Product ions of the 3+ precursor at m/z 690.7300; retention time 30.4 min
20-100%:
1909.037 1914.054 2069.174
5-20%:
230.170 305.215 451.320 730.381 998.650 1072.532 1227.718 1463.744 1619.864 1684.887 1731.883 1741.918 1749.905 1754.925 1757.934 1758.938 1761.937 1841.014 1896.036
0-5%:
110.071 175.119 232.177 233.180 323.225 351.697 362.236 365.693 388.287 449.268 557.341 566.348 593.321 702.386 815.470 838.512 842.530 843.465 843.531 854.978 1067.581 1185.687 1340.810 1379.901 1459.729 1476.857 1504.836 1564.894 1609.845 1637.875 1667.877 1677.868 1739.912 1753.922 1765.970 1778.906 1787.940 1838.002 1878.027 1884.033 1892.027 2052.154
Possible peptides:
1) (+304.21)-GSGSHLNDK(+304.21)DK(+304.21) (near certain)
Modified residues: a TMTpro tag on the N-terminus, a TMTpro tag on K9 and a TMTpro tag on K11
Monoisotopic mass: 2069.1687 Da
Intensity explained: 18%
Bond coverage: 10 of 10
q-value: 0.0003
Protein's organism: Rattus norvegicus
Residues whose order the peaks leave open: none
Peak annotations: 451.320 (y1 +K(+304.21)) | 566.348 (y2 +D) | 998.650 (y3 +K(+304.21)) | 557.341 (y4++ +D) | 1227.718 (y5 +N) | 1340.810 (y6 +L) | 1564.894 (y8 +SH) | 854.978 (y10++ +SG) | 362.236 (b1 +(+304.21)-G) | 449.268 (b2 +S) | 593.321 (b4 +GS) | 730.381 (b5 +H) | 365.693 (b5++) | 843.465 (b6 +L) | 1072.532 (b8 +ND) | 1504.836 (b9 +K(+304.21)) | 1619.864 (b10 +D) | 702.386 (a5) | 815.470 (a6) | 110.071 (imm(H)) | 305.215 (intact tag)

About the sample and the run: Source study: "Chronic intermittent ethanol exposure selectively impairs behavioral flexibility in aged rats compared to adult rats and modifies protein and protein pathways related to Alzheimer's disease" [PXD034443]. The biological source of the sample is Rattus norvegicus. The sample: material: hippocampus; time: young adult (8 weeks old at start); tmt mix: ethanol gavage and water gavage rats; fraction: 4. The protease here was trypsin. Spectrometer: Q Exactive HF.